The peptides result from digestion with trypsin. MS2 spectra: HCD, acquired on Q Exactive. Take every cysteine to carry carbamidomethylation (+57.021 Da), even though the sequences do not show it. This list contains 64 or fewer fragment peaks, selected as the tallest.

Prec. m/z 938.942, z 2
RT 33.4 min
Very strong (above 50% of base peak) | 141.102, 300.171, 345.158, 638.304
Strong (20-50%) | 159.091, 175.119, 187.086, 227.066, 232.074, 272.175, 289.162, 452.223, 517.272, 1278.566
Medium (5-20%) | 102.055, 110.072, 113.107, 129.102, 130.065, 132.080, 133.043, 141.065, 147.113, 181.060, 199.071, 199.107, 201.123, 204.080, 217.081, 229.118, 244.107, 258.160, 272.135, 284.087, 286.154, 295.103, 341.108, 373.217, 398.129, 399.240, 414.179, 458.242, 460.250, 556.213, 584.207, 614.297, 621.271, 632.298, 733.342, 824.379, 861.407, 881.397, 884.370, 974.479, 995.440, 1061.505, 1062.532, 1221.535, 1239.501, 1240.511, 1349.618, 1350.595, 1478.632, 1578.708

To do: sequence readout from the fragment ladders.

The precursor's neutral mass is 1875.869 Da, given m/z 938.942 and charge 2+.

The y ladder begins at 19.018 (water plus a proton) and is read from the C-terminus:
y1 175.119: +156.101 = R
y3 373.217: +198.098 = possibly P + T (order not shown)
y4 460.250: +87.033 = S
y5 517.272: +57.022 = G
y6 632.298: +115.026 = D
y7 733.342: +101.044 = T
y8 861.407: +128.065 = Q
y9 974.479: +113.072 = L/I
y10 1061.505: +87.026 = S
y11 1221.535: +160.030 = C(+57.02)
y12 1278.566: +57.031 = G
y13 1349.618: +71.052 = A
From the last y ion to the intact peptide (MH+): 527.26 = a gap, left open

b ions: N-terminus first, starting mass one proton (1.007):
b2 300.171: +299.164 = possibly L/I + W (order not shown)
b3 399.240: +99.069 = V

The complement of y 1349.618 lies 129.03 from b 399.240: E

Together the steps give <299.164>VEAGCSLQTDGS<198.098>R, with each open stretch written as its mass. Mass does not tell L from I, so L stands for either.

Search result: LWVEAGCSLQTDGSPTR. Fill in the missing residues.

299.164 Da is LW, whose residues add up to 299.163.
198.098 Da is PT, whose residues add up to 198.100.
Whole peptide: calculated 1875.879 Da, measured 1875.869.

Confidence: very high
Assigned peaks: [(102.055, "E immonium"), (133.043, "C(cam) immonium"), (159.091, "W immonium"), (175.119, "y1"), (199.071, "int TD-H2O"), (199.107, "int PT"), (201.123, "int SL"), (217.081, "int TD"), (229.118, "int VE"), (258.160, "y2-H2O"), (272.175, "a2"), (286.154, "int WV"), (300.171, "b2"), (373.217, "y3"), (399.240, "b3"), (460.250, "y4"), (517.272, "y5"), (614.297, "y6-H2O"), (632.298, "y6"), (733.342, "y7"), (861.407, "y8"), (974.479, "y9"), (1061.505, "y10"), (1221.535, "y11"), (1278.566, "y12"), (1349.618, "y13"), (1478.632, "y14")]